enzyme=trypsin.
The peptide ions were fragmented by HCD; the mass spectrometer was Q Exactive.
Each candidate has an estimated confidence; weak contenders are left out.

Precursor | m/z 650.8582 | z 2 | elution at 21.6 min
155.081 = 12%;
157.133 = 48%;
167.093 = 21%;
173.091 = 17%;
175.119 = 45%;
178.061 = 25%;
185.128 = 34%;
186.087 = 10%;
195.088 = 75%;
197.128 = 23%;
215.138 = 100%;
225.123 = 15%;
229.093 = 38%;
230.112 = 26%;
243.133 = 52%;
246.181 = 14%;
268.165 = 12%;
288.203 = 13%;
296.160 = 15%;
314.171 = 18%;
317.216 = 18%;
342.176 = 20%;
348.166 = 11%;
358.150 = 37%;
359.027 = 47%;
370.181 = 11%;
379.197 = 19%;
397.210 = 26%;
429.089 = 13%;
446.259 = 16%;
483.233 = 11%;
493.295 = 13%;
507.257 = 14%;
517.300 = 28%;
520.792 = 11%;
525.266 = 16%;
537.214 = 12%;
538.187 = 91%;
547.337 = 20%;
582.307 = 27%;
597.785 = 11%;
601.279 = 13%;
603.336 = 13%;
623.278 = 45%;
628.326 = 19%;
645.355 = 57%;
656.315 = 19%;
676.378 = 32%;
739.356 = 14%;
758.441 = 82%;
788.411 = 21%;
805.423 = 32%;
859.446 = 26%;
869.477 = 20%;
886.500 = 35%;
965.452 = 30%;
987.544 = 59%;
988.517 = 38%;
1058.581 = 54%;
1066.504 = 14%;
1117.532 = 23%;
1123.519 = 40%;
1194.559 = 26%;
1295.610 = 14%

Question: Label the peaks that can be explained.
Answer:
215.14  a2
758.44  y7
987.54  y9
645.36  y6
1058.58  y10
243.13  b2
886.50  y8
517.30  y5
397.21  b4-H2O
869.48  y8-NH3
628.33  y6-NH3
314.17  b3
317.22  y3
446.26  y4
525.27  b5-H2O
296.16  b3-H2O
225.12  b2-H2O
246.18  y2
520.79  y10-H2O²⁺

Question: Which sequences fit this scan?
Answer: {"ELATQIQAEAVK": "99%"}
Probable co-eluting peptide: GHYLNATAGTC(cam)EEMIKR, charge 3, m/z 650.98; its peaks: y1 175.12, b2 195.09, b3 358.15, y4 547.34, b6 656.32, y5 676.38, y6 805.42, y7 965.45, y8 1066.50, y9 1123.52, y10 1194.56, y11 1295.61